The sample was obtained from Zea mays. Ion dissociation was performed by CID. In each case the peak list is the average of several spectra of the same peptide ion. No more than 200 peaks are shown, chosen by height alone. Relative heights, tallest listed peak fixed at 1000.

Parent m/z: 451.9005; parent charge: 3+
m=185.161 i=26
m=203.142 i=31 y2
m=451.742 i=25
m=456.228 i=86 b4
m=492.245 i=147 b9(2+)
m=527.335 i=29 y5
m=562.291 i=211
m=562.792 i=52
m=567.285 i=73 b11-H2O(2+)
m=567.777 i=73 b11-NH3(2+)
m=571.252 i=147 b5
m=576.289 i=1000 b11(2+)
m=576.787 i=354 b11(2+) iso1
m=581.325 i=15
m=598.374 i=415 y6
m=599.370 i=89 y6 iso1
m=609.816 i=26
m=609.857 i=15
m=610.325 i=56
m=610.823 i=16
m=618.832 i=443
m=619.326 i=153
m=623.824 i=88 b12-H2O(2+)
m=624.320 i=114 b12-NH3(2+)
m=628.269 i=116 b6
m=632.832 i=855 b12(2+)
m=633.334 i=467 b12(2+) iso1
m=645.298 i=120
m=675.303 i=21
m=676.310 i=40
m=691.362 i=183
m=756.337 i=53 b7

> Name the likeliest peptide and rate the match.
RPSDDGQARPALA - secure

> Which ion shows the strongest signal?
Ion b11(2+) is the peak at m/z 576.289: the first 11 residues (RPSDDGQARPA), charge 2+.